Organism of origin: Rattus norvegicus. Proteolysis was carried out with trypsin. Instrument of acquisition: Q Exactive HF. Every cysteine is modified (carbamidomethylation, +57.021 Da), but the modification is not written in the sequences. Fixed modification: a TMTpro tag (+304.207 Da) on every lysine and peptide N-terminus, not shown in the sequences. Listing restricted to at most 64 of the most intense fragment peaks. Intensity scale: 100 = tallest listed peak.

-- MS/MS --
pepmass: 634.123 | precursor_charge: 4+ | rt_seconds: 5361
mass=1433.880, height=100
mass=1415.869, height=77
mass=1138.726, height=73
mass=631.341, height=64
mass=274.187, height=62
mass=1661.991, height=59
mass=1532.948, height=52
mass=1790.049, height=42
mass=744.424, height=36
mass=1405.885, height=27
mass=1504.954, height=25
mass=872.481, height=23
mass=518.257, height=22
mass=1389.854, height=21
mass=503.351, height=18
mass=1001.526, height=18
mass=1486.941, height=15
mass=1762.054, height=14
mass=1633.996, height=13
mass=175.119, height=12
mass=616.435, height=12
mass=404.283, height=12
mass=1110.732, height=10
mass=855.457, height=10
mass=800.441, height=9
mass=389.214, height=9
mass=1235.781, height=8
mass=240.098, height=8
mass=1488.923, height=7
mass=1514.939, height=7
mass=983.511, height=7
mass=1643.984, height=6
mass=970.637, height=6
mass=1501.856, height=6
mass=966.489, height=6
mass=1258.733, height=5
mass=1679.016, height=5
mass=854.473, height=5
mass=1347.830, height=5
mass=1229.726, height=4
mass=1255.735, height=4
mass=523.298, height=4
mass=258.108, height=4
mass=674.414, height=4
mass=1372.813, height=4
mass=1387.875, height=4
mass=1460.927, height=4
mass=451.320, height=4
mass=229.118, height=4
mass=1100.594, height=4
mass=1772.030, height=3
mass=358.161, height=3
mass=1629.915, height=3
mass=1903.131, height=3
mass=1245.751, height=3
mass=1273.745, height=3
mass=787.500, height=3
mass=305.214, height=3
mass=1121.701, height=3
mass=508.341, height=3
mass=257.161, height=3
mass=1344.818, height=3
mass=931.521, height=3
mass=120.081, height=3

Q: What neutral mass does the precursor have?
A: 2532.463 Da = 4 × (m/z − 1.00728).

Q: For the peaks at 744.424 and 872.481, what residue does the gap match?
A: The two peaks differ by 128.057; this matches glutamine (Q), residue mass 128.059.

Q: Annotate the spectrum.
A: 175.12 y1 | 274.19 y2 | 389.21 y3 | 518.26 y4 | 631.34 y5 | 744.42 y6 | 872.48 y7 | 1001.53 y8 | 1100.59 y9 | 404.28 b1 | 503.35 b2 | 616.44 b3 | 970.64 b6 | 1138.73 b8 | 1235.78 b9 | 1433.88 b11 | 1532.95 b12 | 1661.99 b13 | 1790.05 b14 | 1903.13 b15 | 257.16 y2-NH3 | 854.47 y7-H2O | 855.46 y7-NH3 | 983.51 y8-H2O | 1121.70 b8-NH3 | 1415.87 b11-H2O | 1514.94 b12-H2O | 1643.98 b13-H2O | 1772.03 b14-H2O | 1110.73 a8 | 1405.89 a11 | 1504.95 a12 | 1634.00 a13 | 1762.05 a14 | 229.12 VE internal | 240.10 EQ-H2O internal | 258.11 EQ internal | 358.16 LED internal | 523.30 PTRPA internal | 305.21 tag ion

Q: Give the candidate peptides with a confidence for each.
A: VVLPTRPAPPTVEQILEDVR
ID confidence: 99%

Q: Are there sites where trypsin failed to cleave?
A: The peptide contains none.